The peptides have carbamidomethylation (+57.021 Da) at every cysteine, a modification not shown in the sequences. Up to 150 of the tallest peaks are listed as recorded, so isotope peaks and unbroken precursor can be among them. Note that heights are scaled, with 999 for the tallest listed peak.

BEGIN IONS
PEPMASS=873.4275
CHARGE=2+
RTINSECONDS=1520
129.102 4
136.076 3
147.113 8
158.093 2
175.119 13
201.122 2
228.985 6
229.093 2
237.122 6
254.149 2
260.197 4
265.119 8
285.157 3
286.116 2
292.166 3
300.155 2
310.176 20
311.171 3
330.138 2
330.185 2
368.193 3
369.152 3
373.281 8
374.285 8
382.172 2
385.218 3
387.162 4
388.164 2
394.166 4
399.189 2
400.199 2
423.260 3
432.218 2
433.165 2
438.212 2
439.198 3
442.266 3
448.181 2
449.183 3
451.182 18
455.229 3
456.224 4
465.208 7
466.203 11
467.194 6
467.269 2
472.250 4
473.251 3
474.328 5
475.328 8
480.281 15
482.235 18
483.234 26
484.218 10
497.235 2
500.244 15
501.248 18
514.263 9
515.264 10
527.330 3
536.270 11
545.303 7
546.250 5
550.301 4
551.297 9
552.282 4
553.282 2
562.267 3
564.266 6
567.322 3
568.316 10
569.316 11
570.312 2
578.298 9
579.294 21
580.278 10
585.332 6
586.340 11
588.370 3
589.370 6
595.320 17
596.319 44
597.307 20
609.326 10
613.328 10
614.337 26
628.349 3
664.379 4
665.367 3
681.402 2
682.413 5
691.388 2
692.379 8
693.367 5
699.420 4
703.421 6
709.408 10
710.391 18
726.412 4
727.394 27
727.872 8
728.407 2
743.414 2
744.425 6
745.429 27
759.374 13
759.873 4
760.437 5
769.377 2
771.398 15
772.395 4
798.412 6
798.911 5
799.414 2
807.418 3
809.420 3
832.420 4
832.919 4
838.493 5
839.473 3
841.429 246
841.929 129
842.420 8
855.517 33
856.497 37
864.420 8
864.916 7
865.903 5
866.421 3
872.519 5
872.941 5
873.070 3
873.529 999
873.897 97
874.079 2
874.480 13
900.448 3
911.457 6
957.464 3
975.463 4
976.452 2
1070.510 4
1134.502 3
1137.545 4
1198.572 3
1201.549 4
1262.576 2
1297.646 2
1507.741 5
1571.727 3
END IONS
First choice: LDRVQSM[+15.9949]EPEIQER (prob. 90%)
Mods: oxidation on M7; Formula: C71H120N22O27S; Monoisotopic mass: 1744.8414 Da; Precursor mass error: -0.5 ppm; Share of listed intensity explained: 21%; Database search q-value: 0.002
Assigned peaks:
158.093	y1-NH3
175.119	y1
201.122	a2
368.193	b3-NH3
385.218	b3
432.218	y3
467.269	b4-NH3
545.303	y4
595.320	b5-NH3
759.374	y12++
759.873	y12++ isotope
771.398	y6
772.395	y6 isotope
841.429	parent-CH4SO++
841.929	parent-CH4SO++ isotope
864.420	parent-H2O++
864.916	parent-H2O++ isotope
900.448	y7
911.457	b8-CH4SO
957.464	b8-H2O
975.463	b8
1070.510	y9-CH4SO
1134.502	y9
1137.545	b10-CH4SO
1198.572	y10-CH4SO
1201.549	b10
1262.576	y10
1507.741	b13-CH4SO
1571.727	b13

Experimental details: Recorded for this sample: organism: Metallosphaera javensis and Candidatus Micrarchaeota ARM-1; material: whole cells; treatment: co-culture with symbiont ARM-1. Protein cleavage by trypsin. Acquisition details: instrument Orbitrap Exploris 480, fragmentation HCD.